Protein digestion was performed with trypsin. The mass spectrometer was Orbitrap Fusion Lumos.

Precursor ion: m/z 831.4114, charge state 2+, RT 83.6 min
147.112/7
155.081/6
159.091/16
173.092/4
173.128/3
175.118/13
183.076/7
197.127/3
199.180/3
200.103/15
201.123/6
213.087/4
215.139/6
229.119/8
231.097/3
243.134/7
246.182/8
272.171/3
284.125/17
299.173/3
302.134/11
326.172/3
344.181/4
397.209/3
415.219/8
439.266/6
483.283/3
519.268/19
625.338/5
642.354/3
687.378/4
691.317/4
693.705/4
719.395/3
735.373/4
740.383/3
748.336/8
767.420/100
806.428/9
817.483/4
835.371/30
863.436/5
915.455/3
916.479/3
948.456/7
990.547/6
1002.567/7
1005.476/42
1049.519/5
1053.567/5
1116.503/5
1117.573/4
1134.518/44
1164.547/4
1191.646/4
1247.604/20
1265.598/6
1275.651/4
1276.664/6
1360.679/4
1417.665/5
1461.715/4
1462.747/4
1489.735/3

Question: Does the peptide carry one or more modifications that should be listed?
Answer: Modifications to report: none.

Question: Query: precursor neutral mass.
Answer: Evaluating 2 × (m/z − 1.00728) gives 1660.808 Da.

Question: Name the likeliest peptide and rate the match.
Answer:
- ATELIEGISGGDWSAR	99%

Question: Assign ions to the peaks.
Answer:
175.118  y1
519.268  y4
691.317  y6
748.336  y7
835.371  y8
948.456  y9
1005.476  y10
1134.518  y11
1247.604  y12
1360.679  y13
1489.735  y14
173.092  b2
302.134  b3
415.219  b4
1116.503  y11-H2O
155.081  b2-H2O
284.125  b3-H2O
397.209  b4-H2O
173.128  int IS-CO
201.123  int IS
213.087  int TE-H2O
215.139  int EL-CO
231.097  int TE
243.134  int EL
326.172  int TEL-H2O
344.181  int TEL
159.091  imm(W)

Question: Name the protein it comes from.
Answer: 26S proteasome non-ATPase regulatory subunit 6 (g.24696, A0A1B6ELQ8, Cuerna arida), residues 113 to 128 (other genes whose proteins hold it: 1).